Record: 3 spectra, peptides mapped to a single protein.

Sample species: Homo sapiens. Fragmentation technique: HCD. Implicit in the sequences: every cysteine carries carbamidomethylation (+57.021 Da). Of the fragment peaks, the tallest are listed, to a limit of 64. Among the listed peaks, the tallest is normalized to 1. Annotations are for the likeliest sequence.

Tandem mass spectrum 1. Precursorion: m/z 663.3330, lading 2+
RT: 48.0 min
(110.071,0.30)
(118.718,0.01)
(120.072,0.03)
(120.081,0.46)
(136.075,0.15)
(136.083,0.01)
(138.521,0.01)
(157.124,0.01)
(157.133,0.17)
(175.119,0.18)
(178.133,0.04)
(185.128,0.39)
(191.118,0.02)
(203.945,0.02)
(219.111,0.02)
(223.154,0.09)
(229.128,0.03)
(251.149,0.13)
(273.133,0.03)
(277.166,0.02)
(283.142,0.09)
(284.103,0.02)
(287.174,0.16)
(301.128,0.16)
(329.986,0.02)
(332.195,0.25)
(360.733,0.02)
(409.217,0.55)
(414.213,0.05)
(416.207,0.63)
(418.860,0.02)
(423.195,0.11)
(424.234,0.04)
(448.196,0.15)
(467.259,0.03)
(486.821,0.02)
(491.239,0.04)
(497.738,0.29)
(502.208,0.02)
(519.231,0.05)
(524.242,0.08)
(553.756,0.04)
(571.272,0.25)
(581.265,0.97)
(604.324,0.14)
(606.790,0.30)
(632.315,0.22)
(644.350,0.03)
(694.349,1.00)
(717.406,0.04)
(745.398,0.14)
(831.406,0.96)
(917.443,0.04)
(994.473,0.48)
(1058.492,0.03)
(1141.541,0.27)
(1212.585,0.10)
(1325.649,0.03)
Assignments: y1 = 175.119, y3 = 409.217, y4 = 524.242, y5 = 581.265, y6 = 694.349, y7 = 831.406, y7++ = 416.207, y8 = 994.473, y8++ = 497.738, y9 = 1141.541, y9++ = 571.272, y10++ = 606.790, b2 = 185.128, b3 = 332.195, b5 = 632.315, b6 = 745.398, b8 = 917.443, y2-NH3 = 229.128, a2 = 157.133, a5 = 604.324, a6 = 717.406, precursor = 1325.649, int AF-CO = 191.118, int AF = 219.111, int HL-CO = 223.154, int HL = 251.149, int YH-CO = 273.133, int YH = 301.128, int YHL = 414.213, int HLGD = 423.195, int FYH = 448.196, int AFYH = 519.231, immonium H = 110.071, immonium F = 120.081, immonium Y = 136.075
Match: IAFYHLGDYAR (near certain)

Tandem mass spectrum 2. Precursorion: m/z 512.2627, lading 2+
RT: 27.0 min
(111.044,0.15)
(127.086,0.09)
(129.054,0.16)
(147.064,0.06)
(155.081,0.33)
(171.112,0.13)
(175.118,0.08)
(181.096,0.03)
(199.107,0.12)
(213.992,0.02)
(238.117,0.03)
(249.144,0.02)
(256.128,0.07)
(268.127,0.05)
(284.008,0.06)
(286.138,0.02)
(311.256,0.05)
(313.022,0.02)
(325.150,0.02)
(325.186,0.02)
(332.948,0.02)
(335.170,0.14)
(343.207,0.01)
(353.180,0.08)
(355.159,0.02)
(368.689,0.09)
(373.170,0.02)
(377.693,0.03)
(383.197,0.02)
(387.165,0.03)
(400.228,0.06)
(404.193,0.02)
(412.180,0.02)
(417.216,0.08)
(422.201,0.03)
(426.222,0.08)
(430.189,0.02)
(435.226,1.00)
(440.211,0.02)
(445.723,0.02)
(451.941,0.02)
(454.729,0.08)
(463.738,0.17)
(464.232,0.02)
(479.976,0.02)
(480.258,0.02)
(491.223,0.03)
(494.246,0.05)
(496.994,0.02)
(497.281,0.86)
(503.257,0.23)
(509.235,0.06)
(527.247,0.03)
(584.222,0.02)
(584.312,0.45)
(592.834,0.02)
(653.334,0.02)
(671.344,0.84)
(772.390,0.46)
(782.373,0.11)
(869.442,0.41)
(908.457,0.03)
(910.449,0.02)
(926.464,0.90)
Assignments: y1 = 175.118, y3 = 343.207, y4 = 400.228, y5 = 497.281, y5++ = 249.144, y6 = 584.312, y7 = 671.344, y8 = 772.390, y9 = 869.442, y9++ = 435.226, y10 = 926.464, y10++ = 463.738, b2 = 155.081, b4 = 353.180, b5 = 440.211, b6 = 527.247, y5-NH3 = 480.258, y7-H2O = 653.334, y8-H2O++ = 377.693, y9-H2O++ = 426.222, y10-H2O = 908.457, y10-H2O++ = 454.729, b4-H2O = 335.170, b5-H2O = 422.201, b6-H2O = 509.235, a2 = 127.086, a4 = 325.186, precursor-H2O++ = 503.257, int PT-CO = 171.112, int PT-H2O = 181.096, int PT = 199.107, int GPT-H2O = 238.117, int GPT = 256.128, int PTS-H2O = 268.127, int PTS = 286.138, int PTSS = 373.170
Match: PGPTSSPGPAR (near certain)

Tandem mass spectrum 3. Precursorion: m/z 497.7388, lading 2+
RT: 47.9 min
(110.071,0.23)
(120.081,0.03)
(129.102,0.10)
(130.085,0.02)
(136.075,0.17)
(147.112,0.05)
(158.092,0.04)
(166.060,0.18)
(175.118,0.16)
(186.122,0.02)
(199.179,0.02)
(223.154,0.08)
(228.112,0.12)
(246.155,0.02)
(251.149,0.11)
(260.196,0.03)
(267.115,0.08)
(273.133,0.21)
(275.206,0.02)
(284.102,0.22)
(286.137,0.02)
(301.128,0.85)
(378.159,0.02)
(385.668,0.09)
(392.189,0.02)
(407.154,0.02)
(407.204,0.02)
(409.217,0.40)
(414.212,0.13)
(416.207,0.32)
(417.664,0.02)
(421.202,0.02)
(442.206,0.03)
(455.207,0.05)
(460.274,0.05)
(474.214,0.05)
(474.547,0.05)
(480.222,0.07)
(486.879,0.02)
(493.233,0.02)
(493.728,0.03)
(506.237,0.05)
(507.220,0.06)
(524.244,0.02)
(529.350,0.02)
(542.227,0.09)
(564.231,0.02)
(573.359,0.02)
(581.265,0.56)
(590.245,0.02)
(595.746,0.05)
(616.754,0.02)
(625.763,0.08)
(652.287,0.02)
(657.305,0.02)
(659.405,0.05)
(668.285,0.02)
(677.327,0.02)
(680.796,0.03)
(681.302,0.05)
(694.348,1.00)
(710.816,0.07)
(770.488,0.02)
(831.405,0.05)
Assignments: y1 = 175.118, y2 = 246.155, y3 = 409.217, y4 = 524.244, y5 = 581.265, y6 = 694.348, y7 = 831.405, y7++ = 416.207, b2 = 301.128, b3 = 414.212, y1-NH3 = 158.092, y3-NH3 = 392.189, y4-H2O = 506.237, y4-NH3 = 507.220, y6-NH3 = 677.327, y7-H2O++ = 407.204, a2 = 273.133, int HL-CO = 223.154, int HL = 251.149, int LGD = 286.137, int GDYA = 407.154, immonium H = 110.071, immonium Y = 136.075
Match: YHLGDYAR (near certain)

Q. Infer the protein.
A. Tetratricopeptide repeat protein 9B (TTC9B, Q8N6N2).

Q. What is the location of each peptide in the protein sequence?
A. PGPTSSPGPAR (111-121), IAFYHLGDYAR (179-189), YHLGDYAR (182-189).

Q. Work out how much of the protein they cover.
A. 22 out of 239 residues (9%).